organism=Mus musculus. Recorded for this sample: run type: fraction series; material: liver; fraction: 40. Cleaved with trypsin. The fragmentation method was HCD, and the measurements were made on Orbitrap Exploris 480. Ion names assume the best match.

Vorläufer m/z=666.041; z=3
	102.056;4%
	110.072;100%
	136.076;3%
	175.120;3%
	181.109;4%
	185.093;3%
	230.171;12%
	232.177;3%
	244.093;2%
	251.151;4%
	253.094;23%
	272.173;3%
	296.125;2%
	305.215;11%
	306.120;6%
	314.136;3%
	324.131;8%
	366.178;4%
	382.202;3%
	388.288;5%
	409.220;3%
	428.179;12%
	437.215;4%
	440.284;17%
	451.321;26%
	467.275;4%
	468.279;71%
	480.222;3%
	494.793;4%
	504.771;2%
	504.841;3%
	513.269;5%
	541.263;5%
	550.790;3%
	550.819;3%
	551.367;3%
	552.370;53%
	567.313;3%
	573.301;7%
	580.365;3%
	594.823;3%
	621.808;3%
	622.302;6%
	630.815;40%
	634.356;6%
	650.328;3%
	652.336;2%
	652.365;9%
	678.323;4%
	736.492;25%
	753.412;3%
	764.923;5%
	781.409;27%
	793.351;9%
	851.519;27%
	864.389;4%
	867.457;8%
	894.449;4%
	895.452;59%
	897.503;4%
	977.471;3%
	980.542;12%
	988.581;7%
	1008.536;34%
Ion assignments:
y(1)	451.321
y(2)	552.370
y(4)	736.492
y(5)	851.519
y(6)	988.581
y(6)++	494.793
y(11)++	764.923
b(1)	468.279
b(3)	652.365
b(4)	781.409
b(5)	895.452
b(6)	1008.536
b(7)++	573.301
b(8)++	630.815
b(3)-H2O	634.356
b(8)-H2O++	621.808
b(8)-NH3++	622.302
a(1)	440.284
a(4)	753.412
a(5)	867.457
a(6)	980.542
int. PS	185.093
int. EN	244.093
int. LH	251.151
int. HD	253.094
int. PSE-H2O	296.125
int. PSE	314.136
int. HDA	324.131
int. LHD	366.178
int. PSEN	428.179
int. LHDA	437.215
int. NLHD	480.222
int. PSENL	541.263
int. PSENLH	678.323
imm(E)	102.056
imm(H)	110.072
imm(Y)	136.076
whole tag	305.215
Rank 1: [+304.2071]-YPSENLHDAITK[+304.2071] - very high, 99%
PTMs: a TMTpro tag on the N-terminus and a TMTpro tag on K12
Intensity explained: 86%
Bonds covered: 9 of 11
Source protein: von Willebrand factor A domain-containing protein 8 (Vwa8, Q8CC88)
Residues: 671-682
Organism: Mus musculus
Measured neutral mass: 1995.101 Da